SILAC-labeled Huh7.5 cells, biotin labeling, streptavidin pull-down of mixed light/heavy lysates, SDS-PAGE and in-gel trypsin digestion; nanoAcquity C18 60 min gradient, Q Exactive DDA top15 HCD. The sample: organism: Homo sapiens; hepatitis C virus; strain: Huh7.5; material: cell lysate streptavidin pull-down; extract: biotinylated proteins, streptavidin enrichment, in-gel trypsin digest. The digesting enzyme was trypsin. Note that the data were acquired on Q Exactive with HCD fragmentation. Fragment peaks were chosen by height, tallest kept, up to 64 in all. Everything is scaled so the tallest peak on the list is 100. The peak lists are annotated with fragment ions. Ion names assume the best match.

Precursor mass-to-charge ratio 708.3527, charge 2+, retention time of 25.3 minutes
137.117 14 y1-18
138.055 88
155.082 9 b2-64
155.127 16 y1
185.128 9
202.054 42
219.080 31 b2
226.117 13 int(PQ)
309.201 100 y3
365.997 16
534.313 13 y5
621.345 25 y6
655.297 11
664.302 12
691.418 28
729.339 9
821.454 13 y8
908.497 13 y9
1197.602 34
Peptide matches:
1) AM(ox)STTSISSPQPGK(+8) (0.99)
Modified residues: oxidation on M2 and a heavy SILAC label on K14
Theoretical neutral mass: 1414.6853 Da
Precursor error: +3.9 ppm
Matched intensity: 50%
Bonds covered: 7 of 13
Order not shown by the fragments: A1-M2, S3-T5, I7-S8, P10-Q11, P12-G13